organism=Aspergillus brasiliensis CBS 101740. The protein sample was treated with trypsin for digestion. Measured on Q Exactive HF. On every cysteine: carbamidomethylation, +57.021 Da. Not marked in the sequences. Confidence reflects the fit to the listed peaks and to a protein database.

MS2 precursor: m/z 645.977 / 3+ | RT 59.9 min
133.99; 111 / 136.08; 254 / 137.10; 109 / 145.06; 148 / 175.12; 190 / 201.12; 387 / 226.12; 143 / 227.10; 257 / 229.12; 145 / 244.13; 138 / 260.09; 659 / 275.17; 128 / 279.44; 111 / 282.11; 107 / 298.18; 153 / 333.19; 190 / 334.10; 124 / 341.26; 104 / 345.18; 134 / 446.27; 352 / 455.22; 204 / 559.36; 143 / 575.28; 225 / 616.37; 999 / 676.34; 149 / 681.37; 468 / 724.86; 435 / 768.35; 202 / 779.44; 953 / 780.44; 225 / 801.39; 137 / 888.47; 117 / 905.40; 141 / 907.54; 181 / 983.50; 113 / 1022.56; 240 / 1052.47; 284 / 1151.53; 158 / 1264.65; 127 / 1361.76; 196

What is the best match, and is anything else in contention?
SGDIDPSLVFHYTNDAGK (99%)

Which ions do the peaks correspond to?
ion	m/z
y3	275.17
y7	768.35
y8	905.40
y9	1052.47
y10	1151.53
y11	1264.65
y12++	676.34
y13++	724.86
b2	145.06
b3	260.09
internal PSL	298.18
internal PSLVFH	681.37
Y immonium	136.08

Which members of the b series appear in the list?
b2 and b3.

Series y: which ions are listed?
y3, y7, y8, y9, y10, y11, y12 and y13.